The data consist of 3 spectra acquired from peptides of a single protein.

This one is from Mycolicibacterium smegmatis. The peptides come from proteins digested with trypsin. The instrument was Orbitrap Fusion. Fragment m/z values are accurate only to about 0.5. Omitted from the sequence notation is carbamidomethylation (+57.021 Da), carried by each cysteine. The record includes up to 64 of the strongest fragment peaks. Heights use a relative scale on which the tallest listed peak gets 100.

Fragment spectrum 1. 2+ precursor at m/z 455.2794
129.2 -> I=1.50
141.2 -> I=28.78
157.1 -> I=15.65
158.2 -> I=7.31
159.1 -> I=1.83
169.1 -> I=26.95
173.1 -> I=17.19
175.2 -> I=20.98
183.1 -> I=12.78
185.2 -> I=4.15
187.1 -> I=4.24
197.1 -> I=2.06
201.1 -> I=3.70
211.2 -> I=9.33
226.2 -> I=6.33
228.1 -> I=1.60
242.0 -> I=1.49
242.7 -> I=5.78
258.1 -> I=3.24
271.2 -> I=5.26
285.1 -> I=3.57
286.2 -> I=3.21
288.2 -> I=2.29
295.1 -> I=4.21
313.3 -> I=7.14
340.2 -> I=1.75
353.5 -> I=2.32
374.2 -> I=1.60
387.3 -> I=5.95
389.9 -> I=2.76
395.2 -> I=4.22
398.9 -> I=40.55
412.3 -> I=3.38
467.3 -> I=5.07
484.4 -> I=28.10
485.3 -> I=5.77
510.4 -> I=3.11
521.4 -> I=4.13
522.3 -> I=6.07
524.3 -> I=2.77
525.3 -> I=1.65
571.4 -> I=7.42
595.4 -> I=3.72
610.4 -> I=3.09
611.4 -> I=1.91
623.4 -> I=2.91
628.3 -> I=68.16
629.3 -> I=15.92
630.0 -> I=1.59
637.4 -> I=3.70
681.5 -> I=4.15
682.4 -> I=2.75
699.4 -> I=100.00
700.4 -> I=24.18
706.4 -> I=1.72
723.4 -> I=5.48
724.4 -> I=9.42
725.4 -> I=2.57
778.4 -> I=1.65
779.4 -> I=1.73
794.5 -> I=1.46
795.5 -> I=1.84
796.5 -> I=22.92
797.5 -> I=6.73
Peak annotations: y1-H2O (157.1); y1 (175.2); a2 (183.1); b2 (211.2); y4 2+ (242.7); y2-NH3 (271.2); y2 (288.2); y3 (387.3); y8 2+ (398.9); y4-NH3 (467.3); y4 (484.4); y4 M+1 (485.3); y5 (571.4); y6-H2O (610.4); y6 (628.3); y6 M+1 (629.3); y7-H2O (681.5); y7 (699.4); y7 M+1 (700.4); y8 (796.5); y8 M+1 (797.5)
Top candidate: LPAGSPVIR
ID confidence: 99%
Other possibilities: none found

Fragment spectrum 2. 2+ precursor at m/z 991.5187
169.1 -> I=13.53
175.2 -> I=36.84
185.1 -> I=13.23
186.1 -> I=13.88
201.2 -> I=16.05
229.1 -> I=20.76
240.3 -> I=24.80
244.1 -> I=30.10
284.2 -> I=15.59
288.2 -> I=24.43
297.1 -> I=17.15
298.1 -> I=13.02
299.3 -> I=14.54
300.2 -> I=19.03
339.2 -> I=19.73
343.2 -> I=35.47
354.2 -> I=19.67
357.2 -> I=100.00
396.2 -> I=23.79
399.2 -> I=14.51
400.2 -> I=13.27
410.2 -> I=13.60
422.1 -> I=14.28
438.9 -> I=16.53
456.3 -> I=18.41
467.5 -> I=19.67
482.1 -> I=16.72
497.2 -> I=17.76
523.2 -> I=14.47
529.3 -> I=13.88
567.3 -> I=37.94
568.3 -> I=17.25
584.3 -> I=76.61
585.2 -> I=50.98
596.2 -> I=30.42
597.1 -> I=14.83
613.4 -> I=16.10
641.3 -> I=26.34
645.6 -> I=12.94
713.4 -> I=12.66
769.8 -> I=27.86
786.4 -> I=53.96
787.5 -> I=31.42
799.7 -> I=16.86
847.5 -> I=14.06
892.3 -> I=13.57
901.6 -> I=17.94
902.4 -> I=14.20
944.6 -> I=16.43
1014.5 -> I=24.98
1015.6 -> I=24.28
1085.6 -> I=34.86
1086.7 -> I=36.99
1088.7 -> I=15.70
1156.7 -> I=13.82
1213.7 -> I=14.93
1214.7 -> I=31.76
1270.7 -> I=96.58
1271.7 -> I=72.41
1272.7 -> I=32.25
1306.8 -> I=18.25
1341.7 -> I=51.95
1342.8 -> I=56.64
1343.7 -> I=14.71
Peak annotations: y1 (175.2); a2 (201.2); b2 (229.1); y2 (288.2); b3-H2O (339.2); b3 (357.2); y3-NH3 (399.2); b4 (456.3); y5-NH3 (567.3); y5-NH3 M+1 (568.3); y5 (584.3); a6 (613.4); b6 (641.3); y7 (786.4); y7 M+1 (787.5); y8 (901.6); y9 (1014.5); y10 (1085.6); y11 (1156.7); y12 (1213.7); y13 (1270.7); y13 M+1 (1271.7); y14 (1341.7)
Top candidate: LDQVNAAGGAALDTTPAQLR
ID confidence: 99%
Other possibilities: none found

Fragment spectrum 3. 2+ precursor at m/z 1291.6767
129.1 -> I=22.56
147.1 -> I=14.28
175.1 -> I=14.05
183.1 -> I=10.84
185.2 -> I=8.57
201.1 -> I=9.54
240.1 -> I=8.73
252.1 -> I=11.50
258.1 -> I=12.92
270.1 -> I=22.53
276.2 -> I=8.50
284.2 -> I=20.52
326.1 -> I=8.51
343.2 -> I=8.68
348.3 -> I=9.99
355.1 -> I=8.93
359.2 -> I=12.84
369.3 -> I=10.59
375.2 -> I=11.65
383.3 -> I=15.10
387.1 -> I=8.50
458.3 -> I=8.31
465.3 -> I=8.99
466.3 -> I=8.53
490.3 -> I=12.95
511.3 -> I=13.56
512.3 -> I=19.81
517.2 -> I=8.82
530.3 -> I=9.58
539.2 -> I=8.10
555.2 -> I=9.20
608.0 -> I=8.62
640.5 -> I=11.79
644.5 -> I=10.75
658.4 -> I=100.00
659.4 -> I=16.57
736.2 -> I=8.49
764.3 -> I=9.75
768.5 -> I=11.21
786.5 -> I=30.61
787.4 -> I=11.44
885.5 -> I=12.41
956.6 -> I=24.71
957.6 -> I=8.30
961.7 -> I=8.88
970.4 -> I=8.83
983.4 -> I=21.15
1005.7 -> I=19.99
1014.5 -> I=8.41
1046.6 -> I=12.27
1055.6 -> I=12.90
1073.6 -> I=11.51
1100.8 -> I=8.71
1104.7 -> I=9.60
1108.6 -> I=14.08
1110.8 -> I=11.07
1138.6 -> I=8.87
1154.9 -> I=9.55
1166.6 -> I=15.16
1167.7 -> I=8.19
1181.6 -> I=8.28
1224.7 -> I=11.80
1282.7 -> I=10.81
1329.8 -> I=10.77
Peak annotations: y1-H2O (129.1); y1 (147.1); b2-H2O (183.1); b2 (201.1); b3-H2O (270.1); y2 (276.2); a4 (359.2); b4-H2O (369.3); y3 (375.2); b4 (387.1); b5 (458.3); y4 (490.3); b7 (644.5); y6 (658.4); y6 M+1 (659.4); y7-H2O or y14-H2O 2+ (768.5); y7 (786.5); y7 M+1 (787.4); y8 (885.5); y9 (956.6); y9 M+1 (957.6); y19 2+ (1005.7); y10 (1055.6); a12 (1138.6); b12 (1166.6); b12 M+1 (1167.7); precursor-H2O 2+ (1282.7); b13 (1329.8)
Top candidate: VTSVADAAENAHYVVVAVKPADVEK
ID confidence: 99%
Other possibilities: none found

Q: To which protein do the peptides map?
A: Pyrroline-5-carboxylate reductase (proC, I7F763).

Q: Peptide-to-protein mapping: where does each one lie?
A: VTSVADAAENAHYVVVAVKPADVEK (51-75), LPAGSPVIR (112-120), LDQVNAAGGAALDTTPAQLR (222-241).

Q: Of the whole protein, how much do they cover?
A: The covered part amounts to 54 of 286 residues (19%).